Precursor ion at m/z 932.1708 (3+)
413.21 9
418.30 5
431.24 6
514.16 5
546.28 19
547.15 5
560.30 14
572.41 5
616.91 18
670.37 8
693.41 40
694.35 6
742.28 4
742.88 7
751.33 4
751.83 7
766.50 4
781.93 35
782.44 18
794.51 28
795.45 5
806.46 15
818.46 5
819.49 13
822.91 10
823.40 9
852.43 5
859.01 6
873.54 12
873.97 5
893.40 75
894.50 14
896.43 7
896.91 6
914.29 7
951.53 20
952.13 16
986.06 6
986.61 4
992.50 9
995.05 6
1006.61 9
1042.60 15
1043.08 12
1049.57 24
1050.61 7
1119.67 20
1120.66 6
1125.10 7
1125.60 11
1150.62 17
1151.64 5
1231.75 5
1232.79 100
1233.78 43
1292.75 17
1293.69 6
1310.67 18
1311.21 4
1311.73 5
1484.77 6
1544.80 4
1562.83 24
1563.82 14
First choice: [TMTpro]-IQFTPDLLPSDITGVSIFDQQR (secure, 99%)
Formula: C120[13C]7H201N29[15N]2O39
Calculated monoisotopic mass: 2793.4874 Da
Share of listed intensity explained: 73%
Bonds covered: 13 of 21
Taxon: Streptomyces formicae
Annotated peaks: {"431.24": "y3", "546.28": "y4", "806.46": "y6", "893.40": "y7", "992.50": "y8", "1049.57": "y9", "1150.62": "y10", "1562.83": "y14", "781.93": "y14++", "418.30": "b1", "794.51": "b4", "1006.61": "b6", "1119.67": "b7", "1232.79": "b8", "616.91": "b8++", "822.91": "b12++", "951.53": "b15++", "995.05": "b16++", "1310.67": "b21++", "413.21": "y3-H2O", "1544.80": "y14-H2O", "986.06": "b16-H2O++", "693.41": "y5 or b3", "873.54": "b13++ or b5-H2O", "1042.60": "b17-H2O++ or y19-H2O++", "547.15": "y4 iso1", "795.45": "b4 iso1", "894.50": "y7 iso1", "1050.61": "y9 iso1", "1120.66": "b7 iso1", "1151.64": "y10 iso1", "1233.78": "b8 iso1", "1563.82": "y14 iso1"}

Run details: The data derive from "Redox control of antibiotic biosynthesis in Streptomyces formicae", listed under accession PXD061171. Source species: Streptomyces formicae. Experimental condition: material: whole-cell biomass; medium: SFM agar; time: 5 days growth. The protein sample was treated with trypsin for digestion. Instrument: Orbitrap Eclipse (fragmentation by CID). The fragment scans are low resolution (about ±0.5 m/z).